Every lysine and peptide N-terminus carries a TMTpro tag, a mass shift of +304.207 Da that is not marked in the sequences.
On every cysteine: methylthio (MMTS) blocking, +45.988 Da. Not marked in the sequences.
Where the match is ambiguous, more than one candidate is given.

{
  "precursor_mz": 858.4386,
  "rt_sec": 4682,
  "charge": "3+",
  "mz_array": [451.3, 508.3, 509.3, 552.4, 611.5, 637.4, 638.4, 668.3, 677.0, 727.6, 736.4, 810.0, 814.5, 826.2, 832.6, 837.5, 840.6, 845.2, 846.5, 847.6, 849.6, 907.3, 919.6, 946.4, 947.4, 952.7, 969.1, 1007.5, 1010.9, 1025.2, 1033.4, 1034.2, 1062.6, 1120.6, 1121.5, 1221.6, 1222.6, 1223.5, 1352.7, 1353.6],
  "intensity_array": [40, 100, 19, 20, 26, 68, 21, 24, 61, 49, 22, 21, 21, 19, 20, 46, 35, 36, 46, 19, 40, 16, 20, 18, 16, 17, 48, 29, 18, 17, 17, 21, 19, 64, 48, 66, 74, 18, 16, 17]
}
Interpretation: NEDGTWLTPNEFEVEGK [0.90]
Modified residues: only the fixed ones
Formula: C102[13C]14H175N23[15N]4O38
Calculated monoisotopic mass: 2572.2942 Da
Precursor error: -0.1 ppm
Bond coverage: 7 of 16
Measured neutral mass: 2572.294 Da
Fragment ions:
- y1, 451.3
- y2, 508.3
- y2+i, 509.3
- b8(2+), 611.5
- y3, 637.4
- y3+i, 638.4
- y9-NH3(2+) or y9-H2O(2+), 668.3
- y9(2+), 677.0
- y10(2+), 727.6
- y4, 736.4
- b13(2+), 919.6
- b14(2+), 969.1
- b6, 1007.5
- b15(2+), 1033.4
- b7, 1120.6
- b7+i, 1121.5
- b8, 1221.6
- y9, 1352.7

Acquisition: The sample analysed here came from Homo sapiens. Experimental condition: strain: neuroblastoma cell line expressing inducible ALK-BirA*; material: cells; extract: streptavidin pull-down of biotinylated proteins. Digested with trypsin. Which instrument and fragmentation? Orbitrap Fusion Lumos and CID. Fragment m/z values are accurate only to about 0.5.